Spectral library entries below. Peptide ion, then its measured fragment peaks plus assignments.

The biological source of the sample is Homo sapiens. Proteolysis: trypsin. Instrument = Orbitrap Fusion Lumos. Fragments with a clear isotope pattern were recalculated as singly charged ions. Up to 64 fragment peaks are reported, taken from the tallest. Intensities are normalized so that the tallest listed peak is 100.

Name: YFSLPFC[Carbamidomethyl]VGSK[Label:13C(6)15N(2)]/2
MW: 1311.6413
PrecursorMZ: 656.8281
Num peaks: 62
115.036 1
120.080 7 imm. F
129.102 1
132.081 2
136.075 23 imm. Y
147.112 1
159.091 2
173.128 3 internal-SL-CO
175.119 2
185.128 1
187.086 7
199.180 2
201.122 2 internal-SL
227.102 1
230.128 11
247.755 1
258.123 11
258.190 1
283.144 46 a2
299.180 2 y3
311.138 14 b2
329.327 1
373.149 2
378.128 2
380.160 23 b3-H2O
398.170 17 b3
398.247 1 y4
405.161 3 internal-PFC[Carbamidomethyl]
413.167 5
413.219 2
434.198 3
465.250 4
493.247 3 b4-H2O
500.524 1
504.227 2 internal-PFC[Carbamidomethyl]V
514.221 1
521.224 1
525.203 2
526.254 1
531.252 35
532.302 1
537.272 2
558.280 4 y5
568.593 1
580.289 2
584.092 1
590.229 1
607.255 3
645.612 1
678.322 14
705.350 3 y6
711.403 1
801.401 4
802.401 100 y7
825.391 13
915.487 11 y8
940.416 13
1002.517 62 y9
1055.443 46
1149.587 4 y10
1157.708 1
1163.226 1
Estimated probability: 99%

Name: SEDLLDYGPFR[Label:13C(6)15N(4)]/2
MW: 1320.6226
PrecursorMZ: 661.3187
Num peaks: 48
120.081 1 imm. F
126.055 2
154.050 2
171.077 5
185.127 3 y1
189.087 20 a2
199.181 1 internal-LL-CO
201.124 7 internal-DL-CO
217.082 21 b2
227.176 1 internal-LL
229.118 5 internal-DL
245.077 3 internal-ED
260.124 2
285.145 1
314.099 4 b3-H2O
332.109 72 b3
342.203 3 internal-DLL
399.188 1
400.172 1
411.225 1
417.199 14 a4
427.183 3 b4-H2O
429.249 8 y3
445.193 20 b4
457.229 2 internal-DLLD
468.247 3
485.268 1
486.270 27 y4
512.272 2
513.257 2
530.283 3 a5
540.268 4 b5-H2O
542.210 1
558.277 4 b5
631.308 1
648.332 3
649.334 58 y5
655.295 1 b6-H2O
673.305 3 b6
746.349 1 y6-H2O
763.359 3
764.361 100 y6
876.443 3
877.445 87 y7
977.482 1
990.528 25 y8
1061.559 2
1105.555 64 y9
Estimated probability: 99%

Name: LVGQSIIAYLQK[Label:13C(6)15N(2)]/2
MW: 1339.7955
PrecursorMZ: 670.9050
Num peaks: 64
110.071 5
115.037 5
120.081 13
129.102 5
136.075 3 imm. Y
147.938 4
147.946 4
147.955 3
147.963 4
147.972 4
147.990 7
147.998 9
148.007 11
148.015 22
148.025 27
148.045 27
148.054 20
148.062 11
148.071 9
148.080 7
148.088 6
148.097 4
148.106 5
148.114 3
148.123 3
155.127 3 y1
159.076 3
169.061 3
169.134 3
185.165 41 a2
186.088 4 internal-GQ
187.144 5
199.180 5
201.123 4 internal-SI
213.160 16 b2
221.128 20
233.164 3
239.161 3
249.123 7
266.159 3 y2-NH3
311.172 3
368.194 4
396.269 5 y3
559.335 8 y4
561.306 3
630.370 16 y5
643.339 3
653.320 4
729.882 3
743.455 27 y6
843.128 3
852.422 9
856.542 5 y7
857.538 5 y7+i
878.442 3
924.475 5
943.571 40 y8
981.463 12
1071.621 3 y9
1094.551 20
1112.628 3
1114.011 2
1128.649 100 y10
1797.878 9
Estimated probability: 99%

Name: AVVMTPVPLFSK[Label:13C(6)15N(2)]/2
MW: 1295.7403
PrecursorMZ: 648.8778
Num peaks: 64
120.081 29 imm. F
129.102 5
136.076 9
137.116 4 y1-H2O
143.118 27 a2
155.118 4
155.127 4 y1
159.091 4
165.102 12
171.113 28 b2
185.128 6
197.129 5 internal-PV
201.123 6
203.121 4
211.144 5 internal-PL
225.160 4
226.118 6
229.118 6
233.095 4 internal-MT
256.166 7
270.182 31 b3
276.135 11
286.140 5
321.236 4
332.165 4 internal-VMT
357.177 4
373.187 4
389.227 7 y3
391.162 11
403.201 8
423.224 6
439.766 6 y8-H2O^2
448.771 10 y8^2
505.286 5 y9-H2O^2
540.785 4
554.821 6 y10-H2O^2
578.375 6
581.350 4 y5-H2O
591.277 5
599.365 52 y5
657.838 9
693.358 6
721.867 10
725.447 7
738.368 5
739.372 17
778.409 8
781.481 4
795.486 100 y7
841.482 13
852.455 19
891.443 6
896.535 55 y8
925.524 7
950.527 4
951.524 17
995.453 4
1009.570 4 y9-H2O
1027.574 54 y9
1079.564 19
1126.524 4
1126.644 18 y10
1242.632 15
1669.834 25
Estimated probability: 99%